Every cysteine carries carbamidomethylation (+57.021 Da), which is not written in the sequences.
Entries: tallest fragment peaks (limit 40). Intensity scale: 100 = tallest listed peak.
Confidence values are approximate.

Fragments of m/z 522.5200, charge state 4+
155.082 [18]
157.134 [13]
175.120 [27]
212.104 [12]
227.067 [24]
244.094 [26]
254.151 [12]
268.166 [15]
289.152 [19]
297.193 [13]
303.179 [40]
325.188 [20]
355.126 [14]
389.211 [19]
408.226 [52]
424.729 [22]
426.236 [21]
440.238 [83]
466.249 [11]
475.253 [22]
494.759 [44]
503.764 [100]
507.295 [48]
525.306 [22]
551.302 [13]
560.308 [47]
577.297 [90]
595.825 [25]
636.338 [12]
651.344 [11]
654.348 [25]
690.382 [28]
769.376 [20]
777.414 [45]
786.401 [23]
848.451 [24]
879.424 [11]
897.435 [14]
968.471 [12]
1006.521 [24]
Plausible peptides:
* PGLGTVEDQALGTASLHHQR [probable]
PTMs: none
Protein: Potassium voltage-gated channel subfamily A member 5 (KCNA5, P22460)
Location: 102-121
Observed mass: 2086.051 Da
Labelled peaks: b2 at 155.08, y1 at 175.12, internal DQ at 244.09, b3 at 268.17, y4++ at 289.15, a4 at 297.19, y2 at 303.18, b4 at 325.19, y6++ at 389.21, b5-H2O at 408.23, y7++ at 424.73, b5 at 426.24, y3 at 440.24, y8-H2O++ at 466.25, y8++ at 475.25, y9-H2O++ at 494.76, y9++ at 503.76, b6-H2O at 507.30, b6 at 525.31, y10-H2O++ at 551.30, y10++ at 560.31, y4 at 577.30, y11++ at 595.83, b7-H2O at 636.34, y12-NH3++ at 651.34, b7 at 654.35, y5 at 690.38, b8 at 769.38, y6 at 777.41, y7 at 848.45, b9-H2O at 879.42, b9 at 897.44, b10 at 968.47, y9 at 1006.52

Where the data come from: The sample derives from Homo sapiens. Method used for fragmentation: HCD.